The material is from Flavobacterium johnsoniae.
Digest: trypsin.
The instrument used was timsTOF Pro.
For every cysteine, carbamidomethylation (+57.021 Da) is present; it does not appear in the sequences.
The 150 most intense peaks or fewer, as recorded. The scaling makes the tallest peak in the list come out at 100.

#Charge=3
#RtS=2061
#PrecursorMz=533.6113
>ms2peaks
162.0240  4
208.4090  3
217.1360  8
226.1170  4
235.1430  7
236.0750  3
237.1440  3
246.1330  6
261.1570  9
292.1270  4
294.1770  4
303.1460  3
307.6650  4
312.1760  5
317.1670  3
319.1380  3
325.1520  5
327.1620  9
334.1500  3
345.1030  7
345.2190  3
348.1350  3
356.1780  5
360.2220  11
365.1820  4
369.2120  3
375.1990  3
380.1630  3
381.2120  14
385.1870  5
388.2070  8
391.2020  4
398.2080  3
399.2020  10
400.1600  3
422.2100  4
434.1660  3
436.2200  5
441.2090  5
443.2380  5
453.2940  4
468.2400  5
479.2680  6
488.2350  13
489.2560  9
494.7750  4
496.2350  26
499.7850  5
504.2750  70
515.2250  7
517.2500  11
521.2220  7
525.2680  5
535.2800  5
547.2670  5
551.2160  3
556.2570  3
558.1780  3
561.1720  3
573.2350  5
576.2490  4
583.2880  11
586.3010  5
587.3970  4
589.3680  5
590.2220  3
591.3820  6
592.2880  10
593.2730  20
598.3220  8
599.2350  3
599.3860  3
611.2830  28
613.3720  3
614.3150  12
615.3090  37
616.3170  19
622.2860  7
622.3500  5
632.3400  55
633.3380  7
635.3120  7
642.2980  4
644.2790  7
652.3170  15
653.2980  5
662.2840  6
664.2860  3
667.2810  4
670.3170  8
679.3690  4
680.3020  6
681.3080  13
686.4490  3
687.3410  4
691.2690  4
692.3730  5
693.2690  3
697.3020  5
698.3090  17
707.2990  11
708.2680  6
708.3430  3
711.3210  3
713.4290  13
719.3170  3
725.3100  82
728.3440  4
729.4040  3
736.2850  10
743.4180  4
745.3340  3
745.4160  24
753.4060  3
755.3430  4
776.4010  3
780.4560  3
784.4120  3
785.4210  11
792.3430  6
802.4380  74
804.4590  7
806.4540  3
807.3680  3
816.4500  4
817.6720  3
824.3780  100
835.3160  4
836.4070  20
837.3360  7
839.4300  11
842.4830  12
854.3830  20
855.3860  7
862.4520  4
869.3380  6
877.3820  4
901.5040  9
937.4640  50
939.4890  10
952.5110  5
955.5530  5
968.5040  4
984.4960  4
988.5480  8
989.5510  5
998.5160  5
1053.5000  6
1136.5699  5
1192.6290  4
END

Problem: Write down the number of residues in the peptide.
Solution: A total of 16 residues.

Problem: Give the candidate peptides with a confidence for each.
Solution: YVGSGFSVGLQGSVNK (secure, 99%)

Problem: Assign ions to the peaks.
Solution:
y2	261.16
y3	360.22
y5	504.28
y6	632.34
y7	745.42
y8	802.44
y9	901.50
y10	988.55
y10^2+	494.78
y12	1192.63
b6	611.28
b7	698.31
y6-H2O	614.32
y6-NH3	615.31
y6-H2O^2+	307.67
y8-NH3	785.42
b6-H2O	593.27
b7-H2O	680.30
b9-H2O	836.41
a2	235.14
a6	583.29
a7	670.32
int SGF	292.13
y6-NH3 13C	616.32
y6 13C	633.34
y10 13C	989.55